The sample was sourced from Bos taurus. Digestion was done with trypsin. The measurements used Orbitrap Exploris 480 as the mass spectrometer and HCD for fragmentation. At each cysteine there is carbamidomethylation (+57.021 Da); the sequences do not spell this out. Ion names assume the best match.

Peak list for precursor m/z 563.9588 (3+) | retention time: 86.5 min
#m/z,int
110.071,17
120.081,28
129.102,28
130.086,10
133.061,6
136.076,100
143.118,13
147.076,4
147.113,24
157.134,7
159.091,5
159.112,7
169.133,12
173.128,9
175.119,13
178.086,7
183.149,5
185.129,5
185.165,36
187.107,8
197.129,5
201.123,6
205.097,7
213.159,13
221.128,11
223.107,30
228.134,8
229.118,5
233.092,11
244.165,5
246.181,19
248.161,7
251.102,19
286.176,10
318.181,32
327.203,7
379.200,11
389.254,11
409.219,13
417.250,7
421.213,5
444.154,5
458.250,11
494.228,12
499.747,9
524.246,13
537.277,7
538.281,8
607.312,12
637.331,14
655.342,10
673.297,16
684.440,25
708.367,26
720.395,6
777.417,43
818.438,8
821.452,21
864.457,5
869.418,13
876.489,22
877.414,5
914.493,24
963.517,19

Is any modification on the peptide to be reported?
Negative.

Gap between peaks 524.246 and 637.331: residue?
The gap comes to 113.085. The residue that fits is leucine or isoleucine (L/I), residue mass 113.084.

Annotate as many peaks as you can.
120.081	Imm-F
175.119	y1
327.203	b3
409.219	y3
524.246	y4
637.331	y5
673.297	b6
708.367	y6
821.452	y7
869.418	b8

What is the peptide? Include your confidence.
KTPADCPVIAIDSFR
ID confidence: 99%
Could also be: none